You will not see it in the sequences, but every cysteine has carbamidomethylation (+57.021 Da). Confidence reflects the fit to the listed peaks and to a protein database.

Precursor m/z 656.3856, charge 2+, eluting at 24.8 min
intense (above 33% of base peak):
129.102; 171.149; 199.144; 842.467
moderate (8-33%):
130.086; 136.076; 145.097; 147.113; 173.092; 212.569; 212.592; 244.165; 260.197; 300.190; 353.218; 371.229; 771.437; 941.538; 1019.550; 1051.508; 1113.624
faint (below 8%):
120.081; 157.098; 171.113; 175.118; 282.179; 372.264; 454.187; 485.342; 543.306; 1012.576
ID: VVTAVANGDLKPK
Conf.: 99%
Molecular formula: C58H102N16O18
Explained intensity: 79%
Source protein: histidine kinase (SAMN04488557_1675, A0A1I7NDD5)
Order not fixed by the main ion series: N7-D9
Fragment assignments: y1 = 147.113, y2 = 244.165, y3 = 372.264, y4 = 485.342, y7 = 771.437, y8 = 842.467, y9 = 941.538, y10 = 1012.576, y11 = 1113.624, b2 = 199.144, b3 = 300.190, b4 = 371.229, y1-H2O = 129.102, y1-NH3 = 130.086, b3-H2O = 282.179, b4-H2O = 353.218, a2 = 171.149, TA-CO internal = 145.097, AV internal = 171.113, TA internal = 173.092

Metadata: The sample was prepared from Hyphomicrobium sp. MC8b. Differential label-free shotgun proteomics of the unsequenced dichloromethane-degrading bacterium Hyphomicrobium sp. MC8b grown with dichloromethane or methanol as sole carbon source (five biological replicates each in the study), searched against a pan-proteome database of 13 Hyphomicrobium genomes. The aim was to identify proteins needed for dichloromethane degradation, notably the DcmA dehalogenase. Recorded for this sample: strain: MC8b; material: cells; medium: mineral minimal medium; time: exponential phase; genome: PRJEB40967. The protease here was trypsin. The instrument in this experiment was Q Exactive HF.